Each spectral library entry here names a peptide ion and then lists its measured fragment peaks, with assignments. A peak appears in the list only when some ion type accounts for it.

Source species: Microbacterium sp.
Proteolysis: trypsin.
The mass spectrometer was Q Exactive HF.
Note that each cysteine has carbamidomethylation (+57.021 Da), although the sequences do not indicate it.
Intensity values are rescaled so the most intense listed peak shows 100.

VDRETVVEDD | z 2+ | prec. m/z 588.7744
102.055 16 E immonium
134.045 100 y(1)+
227.066 18 int. ED-H2O
229.118 17 int. VE
231.061 18 y(2)-H2O+
245.077 12 int. ED
249.072 62 y(2)+
360.108 12 y(3)-H2O+
601.297 13 b(5)+
672.366 19 a(6)+
700.360 66 b(6)+
771.442 38 a(7)+
799.432 93 b(7)+
928.474 61 b(8)+
Conf.: 99%

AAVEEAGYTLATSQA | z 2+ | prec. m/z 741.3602
115.087 12 a(2)+
136.075 11 Y immonium
143.081 30 b(2)+
171.076 11 int. TS-H2O
189.088 10 int. TS
200.102 100 y(2)-H2O+
201.086 93 y(2)-NH3+
216.098 92 int. SQ
218.114 49 y(2)+
229.118 39 int. VE
242.150 52 b(3)+
287.135 13 y(3)-H2O+
288.119 54 y(3)-NH3+
305.144 19 y(3)+
317.145 12 int. TSQ
330.132 13 int. EEA
371.194 12 b(4)+
393.178 10 int. AGYT
500.240 12 b(5)+
571.278 29 b(6)+
628.290 14 b(7)+
874.399 19 b(9)-H2O+
892.409 12 b(9)+
987.484 17 b(10)-H2O+
Conf.: 99%

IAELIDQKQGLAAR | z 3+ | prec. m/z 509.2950
157.133 100 a(2)+
175.118 59 y(1)+
185.128 70 b(2)+
201.086 22 int. AE
215.140 18 int. EL-CO
243.133 21 int. EL
314.170 35 b(3)+
427.254 20 b(4)+
487.299 29 y(5)+
550.310 19 y(10)++
615.357 84 y(6)+
743.456 26 y(7)+
986.530 34 y(9)+
Conf.: 99%